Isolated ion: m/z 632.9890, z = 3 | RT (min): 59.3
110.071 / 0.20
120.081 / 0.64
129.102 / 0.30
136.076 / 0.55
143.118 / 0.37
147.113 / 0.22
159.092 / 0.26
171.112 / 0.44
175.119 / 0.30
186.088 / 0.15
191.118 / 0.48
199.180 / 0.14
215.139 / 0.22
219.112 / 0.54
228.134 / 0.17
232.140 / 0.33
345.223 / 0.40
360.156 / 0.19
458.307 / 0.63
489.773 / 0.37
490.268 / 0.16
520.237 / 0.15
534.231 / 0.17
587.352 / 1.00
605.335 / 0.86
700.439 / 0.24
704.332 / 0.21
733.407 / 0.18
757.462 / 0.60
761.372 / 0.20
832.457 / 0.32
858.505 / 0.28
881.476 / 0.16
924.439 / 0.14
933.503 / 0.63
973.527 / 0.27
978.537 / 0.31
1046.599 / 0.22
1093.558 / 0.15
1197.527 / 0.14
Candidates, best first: {"TPPHWAAYDTGLELLGR": "almost certain"}
Mods: none | Theoretical neutral mass: 1895.9530 Da | Precursor error: -4.1 ppm | Explained intensity: 46% | Measured neutral mass: 1895.945 Da | Stretches of unproven order: T1-A7
Fragment annotation: y1 (175.119) | y2 (232.140) | y3 (345.223) | y4 (458.307) | y5 (587.352) | y6 (700.439) | y7 (757.462) | y8 (858.505) | y9 (973.527) | b7 (761.372) | b8 (924.439) | b9++ (520.237) | b11 (1197.527) | a2 (171.112) | immonium H (110.071) | immonium Y (136.076) | immonium W (159.092)

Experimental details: Organism(s): Homo sapiens. Dissociation method: HCD.